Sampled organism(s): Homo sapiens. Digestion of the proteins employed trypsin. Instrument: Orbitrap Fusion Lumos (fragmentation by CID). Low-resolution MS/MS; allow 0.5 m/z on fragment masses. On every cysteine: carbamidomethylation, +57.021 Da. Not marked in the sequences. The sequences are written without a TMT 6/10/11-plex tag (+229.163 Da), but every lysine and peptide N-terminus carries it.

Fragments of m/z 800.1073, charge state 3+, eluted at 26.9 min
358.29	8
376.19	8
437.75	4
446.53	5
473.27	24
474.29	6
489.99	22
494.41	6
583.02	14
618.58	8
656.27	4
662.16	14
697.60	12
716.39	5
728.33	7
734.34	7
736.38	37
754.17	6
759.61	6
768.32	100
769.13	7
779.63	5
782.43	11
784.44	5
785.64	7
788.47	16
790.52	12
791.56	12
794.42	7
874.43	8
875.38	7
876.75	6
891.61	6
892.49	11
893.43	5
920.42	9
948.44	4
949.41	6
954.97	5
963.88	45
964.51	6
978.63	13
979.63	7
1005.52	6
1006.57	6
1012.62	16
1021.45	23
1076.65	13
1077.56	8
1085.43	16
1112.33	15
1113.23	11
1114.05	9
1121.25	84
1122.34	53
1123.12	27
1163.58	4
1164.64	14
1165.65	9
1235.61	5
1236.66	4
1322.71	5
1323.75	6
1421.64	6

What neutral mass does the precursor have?
That works out to 2397.300 Da: (m/z − 1.00728) × 3.

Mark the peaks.
y1 376.19; b2 473.27; b2 M+1 474.29; y5 2+ 489.99; y9 2+ 662.16; y10 2+ 697.60; b5 734.34; y12-H2O 2+ or b6-NH3 788.47; y3 790.52; b7-H2O 874.43; y14 2+ 876.75; y4 891.61; b7 892.49; b7 M+1 893.43; y15 2+ 920.42; y16 2+ 963.88; y5 978.63; y5 M+1 979.63; b8 1005.52; y17 2+ 1021.45; b9 1076.65; b9 M+1 1077.56; b10 1163.58; y7 1164.64; y7 M+1 1165.65; y8 1235.61; y8 M+1 1236.66; y9 1322.71

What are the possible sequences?
1. QDSSSASLASAGESTGKK: 0.99